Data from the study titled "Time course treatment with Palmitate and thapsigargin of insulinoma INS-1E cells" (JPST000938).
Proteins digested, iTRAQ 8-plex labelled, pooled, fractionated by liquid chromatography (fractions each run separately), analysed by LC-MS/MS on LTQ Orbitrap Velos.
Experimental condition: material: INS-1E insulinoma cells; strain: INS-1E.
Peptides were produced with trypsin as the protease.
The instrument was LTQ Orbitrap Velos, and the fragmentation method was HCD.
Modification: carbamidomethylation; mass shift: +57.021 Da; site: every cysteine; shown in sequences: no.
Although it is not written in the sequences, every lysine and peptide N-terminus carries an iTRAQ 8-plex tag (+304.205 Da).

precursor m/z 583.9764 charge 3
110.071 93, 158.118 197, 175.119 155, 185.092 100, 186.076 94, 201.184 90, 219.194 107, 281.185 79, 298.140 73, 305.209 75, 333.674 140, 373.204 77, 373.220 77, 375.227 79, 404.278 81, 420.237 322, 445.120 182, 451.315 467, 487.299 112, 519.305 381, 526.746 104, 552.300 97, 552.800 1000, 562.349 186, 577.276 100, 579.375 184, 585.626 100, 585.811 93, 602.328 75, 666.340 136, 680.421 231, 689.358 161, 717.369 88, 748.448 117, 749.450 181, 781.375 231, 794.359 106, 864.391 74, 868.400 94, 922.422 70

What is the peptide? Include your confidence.
1. DVM[Oxidation]DSTTTQK | 0.99

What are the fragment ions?
y1 at 451.315, b2 at 519.305, b1 at 420.237, y3 at 680.421, b4 at 781.375, y2-NH3 at 562.349, y2 at 579.375, b3 at 666.340, b5 at 868.400, b4-CH4SO at 717.369, cleaved tag at 305.209